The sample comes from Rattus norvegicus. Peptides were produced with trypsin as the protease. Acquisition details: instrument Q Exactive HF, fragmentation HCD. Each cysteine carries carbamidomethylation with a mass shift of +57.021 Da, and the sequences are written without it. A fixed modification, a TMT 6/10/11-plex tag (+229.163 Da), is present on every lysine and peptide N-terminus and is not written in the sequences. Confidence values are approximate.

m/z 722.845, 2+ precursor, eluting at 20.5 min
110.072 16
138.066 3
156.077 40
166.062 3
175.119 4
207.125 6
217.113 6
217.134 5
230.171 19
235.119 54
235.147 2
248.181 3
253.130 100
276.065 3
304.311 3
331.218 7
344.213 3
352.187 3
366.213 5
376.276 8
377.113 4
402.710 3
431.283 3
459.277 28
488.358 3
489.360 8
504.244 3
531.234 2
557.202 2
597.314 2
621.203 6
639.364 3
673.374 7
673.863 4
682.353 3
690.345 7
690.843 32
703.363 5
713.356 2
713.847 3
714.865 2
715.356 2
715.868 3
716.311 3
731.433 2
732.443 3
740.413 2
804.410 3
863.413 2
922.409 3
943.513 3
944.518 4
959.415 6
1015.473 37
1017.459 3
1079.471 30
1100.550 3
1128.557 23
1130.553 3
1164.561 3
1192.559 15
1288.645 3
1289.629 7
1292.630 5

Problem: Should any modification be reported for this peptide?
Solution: Yes, specifically oxidation on M4.

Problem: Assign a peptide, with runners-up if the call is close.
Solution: TQPM(ox)TCDLPH
Posterior probability: 0.95

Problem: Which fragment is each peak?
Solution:
- 110.072: imm H
- 138.066: y1-H2O
- 156.077: y1
- 230.171: tag ion
- 235.119: y2-H2O
- 253.130: y2
- 276.065: internal CD
- 331.218: b1
- 366.213: y3
- 377.113: internal TCD
- 431.283: a2
- 459.277: b2
- 621.203: internal PM(ox)TCD
- 639.364: b4-CH4SO
- 690.843: parent-CH4SO(2+)
- 703.363: b4
- 713.847: parent-H2O(2+)
- 740.413: b5-CH4SO
- 804.410: b5
- 922.409: y8-CH4SO
- 1015.473: b7-CH4SO
- 1079.471: b7
- 1128.557: b8-CH4SO
- 1164.561: a8
- 1192.559: b8

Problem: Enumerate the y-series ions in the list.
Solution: y1, y2 and y3.

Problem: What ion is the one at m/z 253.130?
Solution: The identity of the m/z 253.130 peak is y2: the last 2 residues (PH), charge 1+.

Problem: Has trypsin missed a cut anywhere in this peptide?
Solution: Count: 0.

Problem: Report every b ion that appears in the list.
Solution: b1, b2, b4, b5, b7 and b8.